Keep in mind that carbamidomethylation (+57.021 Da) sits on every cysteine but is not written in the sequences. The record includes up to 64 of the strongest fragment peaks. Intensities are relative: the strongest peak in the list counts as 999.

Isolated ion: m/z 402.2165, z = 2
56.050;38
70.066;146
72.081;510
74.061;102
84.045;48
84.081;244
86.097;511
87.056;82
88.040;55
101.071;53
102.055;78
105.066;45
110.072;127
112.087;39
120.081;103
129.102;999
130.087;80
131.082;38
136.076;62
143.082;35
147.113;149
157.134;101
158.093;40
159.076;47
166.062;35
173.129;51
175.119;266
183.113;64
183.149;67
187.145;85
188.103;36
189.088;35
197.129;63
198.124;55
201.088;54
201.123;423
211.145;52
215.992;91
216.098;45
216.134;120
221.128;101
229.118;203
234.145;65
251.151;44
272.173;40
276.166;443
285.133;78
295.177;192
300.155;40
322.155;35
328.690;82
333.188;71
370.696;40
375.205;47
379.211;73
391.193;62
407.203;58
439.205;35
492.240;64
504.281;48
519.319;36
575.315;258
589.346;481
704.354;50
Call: VEAIDTR
Estimated confidence: near certain, 99%
Modified residues: none; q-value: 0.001; Protein match: Clathrin heavy chain (CHC, D7FWD1); Position in protein: 1596-1602; Observed mass: 802.418 Da; Order taken from the database: none
Marked peaks:
ion	m/z
immonium L/I	86.097
immonium V	72.081
y2	276.166
a2	201.123
y1	175.119
y5	575.315
b2	229.118
immonium T	74.061
immonium E	102.055
y3	391.193
immonium D	88.040
y6	704.354
immonium E-H2O	84.045
y4	504.281
b3	300.155
y1-NH3	158.093
immonium R-NH3	112.087

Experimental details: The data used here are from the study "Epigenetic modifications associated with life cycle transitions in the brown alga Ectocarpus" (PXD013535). Organism(s): Ectocarpus siliculosus. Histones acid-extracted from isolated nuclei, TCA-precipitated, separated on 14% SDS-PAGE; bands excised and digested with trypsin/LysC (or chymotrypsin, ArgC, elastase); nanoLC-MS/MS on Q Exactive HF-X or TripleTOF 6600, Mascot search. Conditions of this sample: strain: Ec32; material: histones from isolated nuclei; extract: acid-extracted histones, SDS-PAGE gel band, protease digest. Enzyme: trypsin. The spectra come from Q Exactive HF-X, and fragmentation was by HCD.